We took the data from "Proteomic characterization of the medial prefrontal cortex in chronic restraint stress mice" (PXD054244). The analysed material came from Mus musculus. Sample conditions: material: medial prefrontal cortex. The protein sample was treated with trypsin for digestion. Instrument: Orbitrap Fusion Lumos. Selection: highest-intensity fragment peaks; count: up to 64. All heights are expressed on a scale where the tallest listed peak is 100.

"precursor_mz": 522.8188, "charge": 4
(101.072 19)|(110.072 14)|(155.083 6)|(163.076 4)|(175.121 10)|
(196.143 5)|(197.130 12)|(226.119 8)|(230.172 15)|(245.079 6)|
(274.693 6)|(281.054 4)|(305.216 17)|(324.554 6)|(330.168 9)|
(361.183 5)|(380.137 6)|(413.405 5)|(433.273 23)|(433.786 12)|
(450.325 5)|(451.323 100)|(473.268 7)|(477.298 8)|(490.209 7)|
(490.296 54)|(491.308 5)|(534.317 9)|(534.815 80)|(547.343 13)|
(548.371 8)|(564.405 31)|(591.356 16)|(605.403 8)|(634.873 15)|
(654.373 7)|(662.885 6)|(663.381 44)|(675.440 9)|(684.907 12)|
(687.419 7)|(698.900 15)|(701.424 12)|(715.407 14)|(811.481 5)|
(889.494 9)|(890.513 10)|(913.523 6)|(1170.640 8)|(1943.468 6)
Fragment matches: 101.072 immonium Q, 305.216 intact tag, 433.786 b2^2+, 451.323 y1, 477.298 b3^2+, 534.815 b4^2+, 564.405 y2, 591.356 b5^2+, 634.873 b6^2+, 654.373 b7-18^2+, 663.381 b7^2+, 675.440 y3-17, 698.900 b8^2+, 890.513 y6-17
Candidate: [TMTpro]-K[TMTpro]ESDLSGAQIK[TMTpro] [99%]
Calculated monoisotopic mass: 2087.2408 Da
Precursor error: +2.5 ppm
Source protein: Lamin-B1 (Lmnb1, P14733)
Protein positions: 125-135
Organism: Mus musculus